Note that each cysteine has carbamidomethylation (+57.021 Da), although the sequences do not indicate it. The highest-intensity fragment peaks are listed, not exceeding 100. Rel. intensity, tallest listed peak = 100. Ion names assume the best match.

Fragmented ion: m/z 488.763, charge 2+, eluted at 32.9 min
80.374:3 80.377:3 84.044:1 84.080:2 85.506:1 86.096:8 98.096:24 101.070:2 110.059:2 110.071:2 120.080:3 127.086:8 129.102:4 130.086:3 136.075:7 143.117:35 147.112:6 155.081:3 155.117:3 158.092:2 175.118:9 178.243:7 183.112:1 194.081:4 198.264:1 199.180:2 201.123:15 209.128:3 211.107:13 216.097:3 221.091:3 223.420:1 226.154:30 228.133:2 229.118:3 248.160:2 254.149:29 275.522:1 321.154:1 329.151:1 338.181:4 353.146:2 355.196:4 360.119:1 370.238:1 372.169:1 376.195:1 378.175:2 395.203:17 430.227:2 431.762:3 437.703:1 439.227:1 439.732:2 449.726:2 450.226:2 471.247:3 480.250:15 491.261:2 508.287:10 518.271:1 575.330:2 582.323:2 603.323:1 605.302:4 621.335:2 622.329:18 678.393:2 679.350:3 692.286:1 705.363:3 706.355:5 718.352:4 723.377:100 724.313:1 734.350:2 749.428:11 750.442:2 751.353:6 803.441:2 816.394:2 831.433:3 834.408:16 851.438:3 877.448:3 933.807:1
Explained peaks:
175.118,y1 +R
338.181,y2 +Y
395.203,y3 +G
508.287,y4 +L
622.329,y5 +N
723.377,y6 +T
851.438,y7 +Q
254.149,b2 +(+26.02)-VQ
355.196,b3 +T
582.323,b5 +NL
158.092,y1-NH3
321.154,y2-NH3
378.175,y3-NH3
491.261,y4-NH3
605.302,y5-NH3
705.363,y6-H2O
706.355,y6-NH3
834.408,y7-NH3
621.335,b6-H2O
98.096,a1
226.154,a2
480.250,parent-NH3^2+
216.097,int TN
221.091,int GY
228.133,int NL
84.044,Imm-Q-NH3
86.096,Imm-L/I
101.070,Imm-Q
136.075,Imm-Y
Assignment: (+26.02)-VQTNLGYR
Chance of being right: 85%
Other contenders: none of these (prob. 15%)
Theoretical neutral mass: 975.5138 Da
Matched intensity: 61%
Cleavages seen: 7 of 7
Neutral mass: 975.511 Da

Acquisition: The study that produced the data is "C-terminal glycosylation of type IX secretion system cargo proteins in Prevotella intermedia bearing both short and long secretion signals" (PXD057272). Sample: Prevotella intermedia ATCC 25611 = DSM 20706. Sample conditions: strain: ATCC 25611; medium: brain-heart infusion and tryptic soy broth with hemin, vitamin K and cysteine; time: 24 h growth. Peptides were generated by digestion with trypsin. Peptides were fragmented with HCD and the spectra were recorded on Orbitrap Fusion Lumos.